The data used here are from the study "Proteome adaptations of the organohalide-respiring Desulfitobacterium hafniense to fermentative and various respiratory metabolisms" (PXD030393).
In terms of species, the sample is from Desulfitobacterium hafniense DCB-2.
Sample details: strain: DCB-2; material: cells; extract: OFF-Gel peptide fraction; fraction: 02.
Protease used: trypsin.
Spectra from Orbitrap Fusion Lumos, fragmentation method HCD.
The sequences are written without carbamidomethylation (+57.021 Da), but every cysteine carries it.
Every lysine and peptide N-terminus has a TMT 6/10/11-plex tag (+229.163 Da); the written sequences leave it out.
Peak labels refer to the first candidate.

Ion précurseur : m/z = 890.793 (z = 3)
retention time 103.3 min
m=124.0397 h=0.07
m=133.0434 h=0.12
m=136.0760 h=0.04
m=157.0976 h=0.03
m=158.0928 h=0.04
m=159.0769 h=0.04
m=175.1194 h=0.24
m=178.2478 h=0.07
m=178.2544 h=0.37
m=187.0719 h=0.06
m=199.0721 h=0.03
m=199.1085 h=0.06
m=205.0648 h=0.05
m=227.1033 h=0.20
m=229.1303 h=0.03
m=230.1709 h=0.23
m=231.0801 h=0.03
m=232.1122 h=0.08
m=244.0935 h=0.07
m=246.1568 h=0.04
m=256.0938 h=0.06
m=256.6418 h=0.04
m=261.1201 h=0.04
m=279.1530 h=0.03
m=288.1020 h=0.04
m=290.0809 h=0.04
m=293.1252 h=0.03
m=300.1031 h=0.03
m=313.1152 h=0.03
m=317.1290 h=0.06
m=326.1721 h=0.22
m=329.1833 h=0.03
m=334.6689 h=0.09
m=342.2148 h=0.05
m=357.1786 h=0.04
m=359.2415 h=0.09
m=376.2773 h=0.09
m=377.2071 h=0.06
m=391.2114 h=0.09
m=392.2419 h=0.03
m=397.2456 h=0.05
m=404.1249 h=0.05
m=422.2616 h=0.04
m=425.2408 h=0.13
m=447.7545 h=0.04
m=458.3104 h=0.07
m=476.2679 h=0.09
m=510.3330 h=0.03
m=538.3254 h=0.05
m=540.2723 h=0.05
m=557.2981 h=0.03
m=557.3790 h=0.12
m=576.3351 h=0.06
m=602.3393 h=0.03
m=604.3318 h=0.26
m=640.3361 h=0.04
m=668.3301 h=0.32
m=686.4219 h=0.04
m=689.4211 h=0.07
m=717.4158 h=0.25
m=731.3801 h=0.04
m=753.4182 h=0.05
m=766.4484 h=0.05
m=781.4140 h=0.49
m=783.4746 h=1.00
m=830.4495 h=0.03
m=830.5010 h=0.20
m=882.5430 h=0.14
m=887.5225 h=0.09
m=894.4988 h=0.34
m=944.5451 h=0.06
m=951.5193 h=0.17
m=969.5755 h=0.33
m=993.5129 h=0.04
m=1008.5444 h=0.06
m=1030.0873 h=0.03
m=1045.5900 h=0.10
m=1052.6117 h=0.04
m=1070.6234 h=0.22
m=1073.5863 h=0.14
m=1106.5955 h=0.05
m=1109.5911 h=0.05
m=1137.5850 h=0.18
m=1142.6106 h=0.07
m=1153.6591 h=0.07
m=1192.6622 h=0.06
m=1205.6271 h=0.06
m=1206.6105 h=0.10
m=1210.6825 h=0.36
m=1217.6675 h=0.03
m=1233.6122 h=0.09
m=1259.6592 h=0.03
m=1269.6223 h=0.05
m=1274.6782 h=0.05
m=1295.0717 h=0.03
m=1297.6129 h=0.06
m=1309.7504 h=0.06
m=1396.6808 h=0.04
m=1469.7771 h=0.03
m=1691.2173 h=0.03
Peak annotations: 133.0434 is imm(C(cam)), 136.0760 is imm(Y), 157.0976 is internal VG, 158.0928 is y1-NH3+, 159.0769 is internal GE-CO, 175.1194 is y1+, 187.0719 is internal GE, 199.1085 is internal PE-CO, 205.0648 is internal GM(ox), 227.1033 is internal PE, 229.1303 is y2-NH3+, 230.1709 is whole tag, 244.0935 is internal GGE, 246.1568 is y2+, 290.0809 is internal EC, 317.1290 is internal CVG, 326.1721 is internal VPE, 342.2148 is y3-NH3+, 357.1786 is internal LGGE, 359.2415 is y3+, 377.2071 is b1+, 392.2419 is y7++, 404.1249 is internal GGEC, 425.2408 is internal VPEV, 458.3104 is y4+, 538.3254 is internal PEVVL, 540.2723 is b2+, 557.3790 is y5+, 604.3318 is b3-CH4SO+, 640.3361 is a3+, 668.3301 is b3+, 686.4219 is y6+, 717.4158 is b4-CH4SO+, 753.4182 is a4+, 766.4484 is y7-NH3+, 781.4140 is b4+, 783.4746 is y7+, 830.5010 is b5-CH4SO+, 882.5430 is y8+, 887.5225 is b6-CH4SO+, 894.4988 is b5+, 944.5451 is b7-CH4SO+, 951.5193 is b6+, 969.5755 is y9+, 993.5129 is y19-NH3++, 1008.5444 is b7+, 1052.6117 is y10-H2O+, 1070.6234 is y10+, 1073.5863 is b8-CH4SO+, 1109.5911 is a8+, 1137.5850 is b8+, 1153.6591 is y11-CH4SO+, 1210.6825 is y12-CH4SO+, 1217.6675 is y11+, 1233.6122 is b9-CH4SO+, 1269.6223 is a9+, 1274.6782 is y12+, 1297.6129 is b9+, 1309.7504 is y13-CH4SO+, 1396.6808 is b10+, 1469.7771 is y14-CH4SO+
Best candidate: M(ox)YQILGGECVGM(ox)TSVPEVVLAR
P(correct): 0.99
Modifications: oxidation on M1 and oxidation on M12 | Molecular formula: C112[13C]4H193N28[15N]O36S3 | Matched intensity: 77% | Cleavages seen: 21 of 21 | Protein match: Probable 6-oxopurine nucleoside phosphorylase (Dhaf_3766, B8FRM2) | Location: 168-189 | Taxon: Desulfitobacterium hafniense | Observed mass: 2669.357 Da | Residues whose order the peaks leave open: none